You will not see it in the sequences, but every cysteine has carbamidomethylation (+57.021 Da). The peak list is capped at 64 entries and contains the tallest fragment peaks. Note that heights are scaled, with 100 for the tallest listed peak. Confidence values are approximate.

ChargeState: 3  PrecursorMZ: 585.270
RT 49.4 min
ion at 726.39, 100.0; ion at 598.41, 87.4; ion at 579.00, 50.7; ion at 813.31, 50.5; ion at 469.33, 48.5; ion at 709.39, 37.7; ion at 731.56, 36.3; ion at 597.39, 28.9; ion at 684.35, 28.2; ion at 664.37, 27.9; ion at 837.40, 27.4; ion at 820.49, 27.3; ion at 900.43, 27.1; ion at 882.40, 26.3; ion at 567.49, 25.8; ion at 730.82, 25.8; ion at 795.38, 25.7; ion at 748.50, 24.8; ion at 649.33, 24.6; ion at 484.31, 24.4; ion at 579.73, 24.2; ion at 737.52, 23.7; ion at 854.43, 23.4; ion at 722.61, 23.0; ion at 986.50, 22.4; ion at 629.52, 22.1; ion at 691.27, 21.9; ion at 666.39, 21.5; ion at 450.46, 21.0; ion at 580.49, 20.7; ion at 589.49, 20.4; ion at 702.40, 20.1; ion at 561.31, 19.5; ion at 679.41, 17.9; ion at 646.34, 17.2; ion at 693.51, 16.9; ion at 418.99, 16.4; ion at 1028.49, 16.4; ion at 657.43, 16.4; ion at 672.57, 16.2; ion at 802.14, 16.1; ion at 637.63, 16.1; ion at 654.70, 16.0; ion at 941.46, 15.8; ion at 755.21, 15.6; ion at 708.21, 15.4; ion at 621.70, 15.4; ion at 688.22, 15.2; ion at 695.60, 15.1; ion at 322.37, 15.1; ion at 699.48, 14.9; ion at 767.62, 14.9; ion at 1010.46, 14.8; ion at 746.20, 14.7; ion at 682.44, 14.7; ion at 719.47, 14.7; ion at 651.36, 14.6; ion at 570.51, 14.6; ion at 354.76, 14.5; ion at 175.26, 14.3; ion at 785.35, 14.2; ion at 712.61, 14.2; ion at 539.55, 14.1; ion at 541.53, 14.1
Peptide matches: {"TNMHISESQQEFFR": "99%"}
Modifications: none; Monoisotopic mass: 1752.7890 Da; Share of listed intensity explained: 45%; Bonds covered: 10 of 13; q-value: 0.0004; Protein's organism: Pogona vitticeps; Measured neutral mass: 1752.788 Da
Explained peaks: y1 175.26, y2 322.37, y3 469.33, y4 598.41, y5 726.39, y6 854.43, y7 941.46, b4 484.31, b5 597.39, b6 684.35, b7 813.31, b8 900.43, b9 1028.49, b10++ 579.00, y5-NH3 709.39, y6-NH3 837.40, b6-H2O 666.39, b7-H2O 795.38, b8-H2O 882.40, b9-H2O 1010.46

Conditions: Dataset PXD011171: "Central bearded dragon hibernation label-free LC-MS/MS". Species of origin: Pogona vitticeps. Protein digestion was performed with trypsin. The mass spectrometer was Orbitrap Fusion Lumos. Expect fragment mass errors of up to 0.5 m/z.